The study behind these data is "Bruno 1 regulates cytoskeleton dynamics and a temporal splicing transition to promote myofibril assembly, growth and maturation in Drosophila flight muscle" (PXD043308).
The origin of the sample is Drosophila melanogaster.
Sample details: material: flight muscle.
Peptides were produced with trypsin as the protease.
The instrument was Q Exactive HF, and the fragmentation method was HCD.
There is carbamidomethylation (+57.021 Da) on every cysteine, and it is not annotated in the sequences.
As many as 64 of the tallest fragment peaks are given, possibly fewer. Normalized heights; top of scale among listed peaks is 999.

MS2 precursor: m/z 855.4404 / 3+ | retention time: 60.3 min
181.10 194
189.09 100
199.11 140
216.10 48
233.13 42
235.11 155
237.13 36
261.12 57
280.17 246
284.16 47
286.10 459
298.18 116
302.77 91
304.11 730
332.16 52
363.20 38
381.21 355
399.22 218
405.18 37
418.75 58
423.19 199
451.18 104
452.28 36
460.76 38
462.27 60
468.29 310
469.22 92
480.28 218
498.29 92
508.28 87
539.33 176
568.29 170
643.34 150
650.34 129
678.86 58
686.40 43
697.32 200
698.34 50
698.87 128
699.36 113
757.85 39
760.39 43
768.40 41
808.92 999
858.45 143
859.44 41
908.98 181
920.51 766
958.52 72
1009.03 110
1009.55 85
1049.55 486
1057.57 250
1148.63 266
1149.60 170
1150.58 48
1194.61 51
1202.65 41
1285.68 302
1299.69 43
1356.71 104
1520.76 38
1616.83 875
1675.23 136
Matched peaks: 468.29: y4 | 539.33: y5 +A | 686.40: y6 +F | 920.51: y8 +PH | 460.76: y8++ | 1049.55: y9 +E | 1148.63: y10 +V | 1285.68: y11 +H | 643.34: y11++ | 1356.71: y12 +A | 678.86: y12++ | 760.39: y13++ +Y | 1616.83: y14 +P | 808.92: y14++ | 858.45: y15++ +V | 908.98: y16++ +T | 958.52: y17++ +V | 1009.03: y18++ +T | 1057.57: y19++ +P | 189.09: b2 +TS | 304.11: b3 +D | 451.18: b4 +F | 286.10: b3-H2O | 423.19: a4 | 181.10: internal-PT-H2O | 199.11: internal-PT | 233.13: internal-PY-CO | 235.11: internal-YA | 237.13: internal-HV | 261.12: internal-PY | 280.17: internal-PTV-H2O | 298.18: internal-PTV | 332.16: internal-PYA | 399.22: internal-PTVT | 469.22: internal-PYAH | 498.29: internal-PTVTV | 568.29: internal-PYAHV
Match: TSDFPTVTVPYAHVEPHFAPPVR (confidence 99%)
Mods: none
Formula: C120H174N30O33
Mass error: +5.2 ppm
Matched intensity: 78%
Bond coverage: 17 of 22
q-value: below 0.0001
Protein: nucleoside diphosphate phosphatase (NTPase, M9PBV2)
Organism: Drosophila melanogaster
Neutral mass: 2563.299 Da
Order not fixed by the main ion series: T1-S2, P16-H17, P20-R23